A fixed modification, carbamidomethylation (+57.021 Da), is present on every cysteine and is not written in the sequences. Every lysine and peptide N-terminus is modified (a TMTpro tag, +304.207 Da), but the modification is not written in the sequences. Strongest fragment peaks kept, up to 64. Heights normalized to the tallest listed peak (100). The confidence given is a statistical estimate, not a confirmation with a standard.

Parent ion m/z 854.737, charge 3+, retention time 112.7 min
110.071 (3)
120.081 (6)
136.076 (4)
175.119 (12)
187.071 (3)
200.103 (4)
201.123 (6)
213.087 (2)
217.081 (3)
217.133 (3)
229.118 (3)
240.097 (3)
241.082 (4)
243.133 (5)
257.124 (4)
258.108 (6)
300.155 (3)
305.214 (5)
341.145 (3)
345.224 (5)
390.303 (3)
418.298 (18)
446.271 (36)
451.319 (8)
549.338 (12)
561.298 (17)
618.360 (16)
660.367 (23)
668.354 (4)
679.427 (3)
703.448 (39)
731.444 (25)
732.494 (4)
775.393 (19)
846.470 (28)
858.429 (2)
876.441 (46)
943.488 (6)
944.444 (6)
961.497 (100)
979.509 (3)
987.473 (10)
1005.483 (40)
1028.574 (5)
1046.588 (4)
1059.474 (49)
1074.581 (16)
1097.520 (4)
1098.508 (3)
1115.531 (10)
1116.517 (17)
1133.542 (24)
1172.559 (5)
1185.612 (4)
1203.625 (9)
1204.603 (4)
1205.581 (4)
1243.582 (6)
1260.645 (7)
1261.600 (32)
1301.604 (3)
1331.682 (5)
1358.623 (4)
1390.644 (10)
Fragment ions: 175.119 y1, 345.224 y3, 446.271 y4, 561.298 y5, 660.367 y6, 775.393 y7, 876.441 y8, 1005.483 y9, 1133.542 y10, 1261.600 y12, 1390.644 y13, 418.298 b1, 549.338 b2, 944.444 b5, 1059.474 b6, 1172.559 b7, 1301.604 b8, 1358.623 b9, 858.429 y8-H2O, 987.473 y9-H2O, 1115.531 y10-H2O, 1116.517 y10-NH3, 1243.582 y12-H2O, 618.360 b3-H3PO4, 731.444 b4-H3PO4, 846.470 b5-H3PO4, 961.497 b6-H3PO4, 1074.581 b7-H3PO4, 1203.625 b8-H3PO4, 1260.645 b9-H3PO4, 1331.682 b10-H3PO4, 390.303 a1, 187.071 EG internal, 200.103 AQ internal, 201.123 ID-CO internal, 217.081 TD internal, 229.118 ID internal, 240.097 QE-H2O internal, 243.133 LE internal, 257.124 GAQ internal, 258.108 QE internal, 300.155 LEG internal, 305.214 tag ion
First choice: LMS[Phospho]IDDLEGAQETDVDTGLR, 0.99
Explained intensity: 85%

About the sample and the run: Sample: Rattus norvegicus. Recorded for this sample: material: hippocampus; time: young adult (8 weeks old at start); extract: phosphopeptide enrichment; tmt mix: ethanol gavage and water gavage rats; fraction: 10. Peptides were generated by digestion with trypsin. Instrument of acquisition: Q Exactive HF.